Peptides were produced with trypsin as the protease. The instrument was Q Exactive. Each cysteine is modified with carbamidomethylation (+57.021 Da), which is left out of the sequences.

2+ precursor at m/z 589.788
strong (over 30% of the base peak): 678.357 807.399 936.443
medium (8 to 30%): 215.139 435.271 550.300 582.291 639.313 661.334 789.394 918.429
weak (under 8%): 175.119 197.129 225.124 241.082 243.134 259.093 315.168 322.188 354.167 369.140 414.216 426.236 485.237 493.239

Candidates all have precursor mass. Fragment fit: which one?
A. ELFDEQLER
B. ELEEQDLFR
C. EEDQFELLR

B

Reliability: almost certain, 99%
Peak labels: y1 = 175.119, y2 = 322.188, y3 = 435.271, y4 = 550.300, y5 = 678.357, y6 = 807.399, y7 = 936.443, b2 = 243.134, y5-NH3 = 661.334, y6-H2O = 789.394, y7-H2O = 918.429, b2-H2O = 225.124, b3-H2O = 354.167, a2 = 215.139, EE-H2O internal = 241.082, EE internal = 259.093